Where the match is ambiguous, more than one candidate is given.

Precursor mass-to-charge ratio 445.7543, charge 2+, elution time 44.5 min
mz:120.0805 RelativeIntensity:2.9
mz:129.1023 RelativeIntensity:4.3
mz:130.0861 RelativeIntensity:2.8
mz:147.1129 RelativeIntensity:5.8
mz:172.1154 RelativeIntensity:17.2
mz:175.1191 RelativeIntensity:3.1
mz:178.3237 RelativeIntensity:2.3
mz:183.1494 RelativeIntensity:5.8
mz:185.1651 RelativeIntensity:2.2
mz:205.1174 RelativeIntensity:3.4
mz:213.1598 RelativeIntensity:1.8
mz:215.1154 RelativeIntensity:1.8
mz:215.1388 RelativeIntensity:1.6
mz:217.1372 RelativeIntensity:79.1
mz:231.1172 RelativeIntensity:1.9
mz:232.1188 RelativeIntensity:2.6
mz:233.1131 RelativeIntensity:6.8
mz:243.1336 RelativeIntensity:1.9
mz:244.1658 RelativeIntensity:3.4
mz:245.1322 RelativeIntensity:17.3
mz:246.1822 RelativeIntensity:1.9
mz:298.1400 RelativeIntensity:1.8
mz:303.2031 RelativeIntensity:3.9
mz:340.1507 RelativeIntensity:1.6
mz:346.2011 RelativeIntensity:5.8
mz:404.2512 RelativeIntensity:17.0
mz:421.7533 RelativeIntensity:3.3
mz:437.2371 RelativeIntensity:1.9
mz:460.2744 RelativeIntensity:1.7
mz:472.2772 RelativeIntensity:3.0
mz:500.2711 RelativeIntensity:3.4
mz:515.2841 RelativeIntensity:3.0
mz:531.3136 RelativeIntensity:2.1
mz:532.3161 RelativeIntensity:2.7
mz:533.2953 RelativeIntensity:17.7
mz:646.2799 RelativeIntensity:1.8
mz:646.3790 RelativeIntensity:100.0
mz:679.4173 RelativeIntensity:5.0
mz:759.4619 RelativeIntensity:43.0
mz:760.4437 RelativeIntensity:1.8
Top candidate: MLLETGVK
Confidence: very strong
Mods: none; Formula: C39H71N9O12S; Theoretical neutral mass: 889.4943 Da; Precursor neutral mass: 889.494 Da
Fragment assignments: y1 = 147.1129 | y2 = 246.1822 | y3 = 303.2031 | y4 = 404.2512 | y5 = 533.2953 | y6 = 646.3790 | y7 = 759.4619 | b2 = 245.1322 | y1-H2O = 129.1023 | y1-NH3 = 130.0861 | y5-H2O = 515.2841 | a2 = 217.1372 | precursor-NH3++ = 437.2371 | int. LE-CO = 215.1388 | int. LE = 243.1336

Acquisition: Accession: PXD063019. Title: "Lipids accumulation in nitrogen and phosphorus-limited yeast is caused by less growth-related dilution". The study's record names Yarrowia lipolytica and Rhodotorula toruloides. Conditions of this sample: strain: IFO0880; material: cells; method: label-free data-dependent acquisition, Orbitrap Fusion Lumos. The digesting enzyme was trypsin. The technique used to fragment the peptides was HCD.